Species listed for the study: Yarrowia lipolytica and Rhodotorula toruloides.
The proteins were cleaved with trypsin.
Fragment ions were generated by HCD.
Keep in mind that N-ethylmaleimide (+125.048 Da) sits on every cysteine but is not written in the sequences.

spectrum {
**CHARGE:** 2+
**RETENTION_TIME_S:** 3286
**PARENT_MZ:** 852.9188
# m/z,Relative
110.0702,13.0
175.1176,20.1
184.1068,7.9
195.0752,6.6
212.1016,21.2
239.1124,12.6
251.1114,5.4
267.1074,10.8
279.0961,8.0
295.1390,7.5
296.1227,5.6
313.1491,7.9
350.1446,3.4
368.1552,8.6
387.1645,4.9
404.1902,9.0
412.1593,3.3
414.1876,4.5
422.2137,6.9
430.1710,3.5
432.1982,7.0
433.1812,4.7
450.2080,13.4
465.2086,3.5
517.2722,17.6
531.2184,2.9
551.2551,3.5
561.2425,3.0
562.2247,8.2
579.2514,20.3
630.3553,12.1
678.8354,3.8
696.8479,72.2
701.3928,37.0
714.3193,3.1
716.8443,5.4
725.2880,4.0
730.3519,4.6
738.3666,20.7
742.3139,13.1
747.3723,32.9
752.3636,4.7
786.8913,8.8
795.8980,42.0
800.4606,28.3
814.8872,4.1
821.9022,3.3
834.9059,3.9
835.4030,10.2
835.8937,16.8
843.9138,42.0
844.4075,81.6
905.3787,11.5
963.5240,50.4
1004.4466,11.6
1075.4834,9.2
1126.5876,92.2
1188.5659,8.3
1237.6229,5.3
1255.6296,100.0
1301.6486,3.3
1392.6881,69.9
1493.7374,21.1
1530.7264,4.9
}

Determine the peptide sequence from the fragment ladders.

Precursor record: m/z 852.9188 | charge 2+ | neutral mass 1703.823 Da.

We read the y series from the C-terminus, starting from water plus a proton (19.018):
y1 175.1176: +156.0998 = R
y3 404.1902: +229.0726 = tentatively D + N, order unknown
y4 517.2722: +113.0820 = L/I
y5 630.3553: +113.0831 = L/I
y6 701.3928: +71.0375 = A
y7 800.4606: +99.0678 = V
y8 963.5240: +163.0634 = Y
y9 1126.5876: +163.0636 = Y
y10 1255.6296: +129.0420 = E
y11 1392.6881: +137.0585 = H
y12 1493.7374: +101.0493 = T
Mass difference, last y ion to MH+: 211.09 = tentatively N + P, order unknown

Take a proton (1.007) as the start and read the b series from the N-terminus:
b2 212.1016: +211.0943 = tentatively N + P, order unknown
b3 313.1491: +101.0475 = T
b4 450.2080: +137.0589 = H
b5 579.2514: +129.0434 = E
b6 742.3139: +163.0625 = Y
b7 905.3787: +163.0648 = Y
b8 1004.4466: +99.0679 = V
b9 1075.4834: +71.0368 = A
b10 1188.5659: +113.0825 = L/I
b11 1301.6486: +113.0827 = L/I
b13 1530.7264: +229.0778 = tentatively D + N, order unknown
End of the b ladder to MH+ - H2O: 156.09 = R

The steps fix {211.0943}THEYYVALL{229.0778}R, where a mass stands for residues that they leave open. Read L as L or I.

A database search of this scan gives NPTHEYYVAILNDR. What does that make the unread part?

NP weighs 211.096, for the gap of 211.0943.
ND weighs 229.070, for the gap of 229.0778.
The whole peptide comes to 1703.827 Da, against 1703.823 measured.

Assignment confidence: high, 99%
Fragment annotation:
- immonium H, 110.0702
- y1, 175.1176
- a2, 184.1068
- b2-NH3, 195.0752
- b2, 212.1016
- internal TH, 239.1124
- internal HE, 267.1074
- b3-H2O, 295.1390
- b3-NH3, 296.1227
- b3, 313.1491
- internal THE-H2O, 350.1446
- internal THE, 368.1552
- y3-NH3, 387.1645
- y3, 404.1902
- internal HEY-H2O, 412.1593
- a4, 422.2137
- internal HEY, 430.1710
- b4-H2O, 432.1982
- b4-NH3, 433.1812
- b4, 450.2080
- internal PTHE, 465.2086
- y4, 517.2722
- internal THEY, 531.2184
- a5, 551.2551
- b5-H2O, 561.2425
- b5-NH3, 562.2247
- b5, 579.2514
- y5, 630.3553
- y11(2+), 696.8479
- y6, 701.3928
- a6, 714.3193
- b6-NH3, 725.2880
- y12-H2O(2+), 738.3666
- b6, 742.3139
- y12(2+), 747.3723
- y13-H2O(2+), 786.8913
- y13(2+), 795.8980
- y7, 800.4606
- prec-H2O(2+), 843.9138
- prec-NH3(2+), 844.4075
- b7, 905.3787
- y8, 963.5240
- b8, 1004.4466
- b9, 1075.4834
- y9, 1126.5876
- b10, 1188.5659
- y10-H2O, 1237.6229
- y10, 1255.6296
- b11, 1301.6486
- y11, 1392.6881
- y12, 1493.7374
- b13, 1530.7264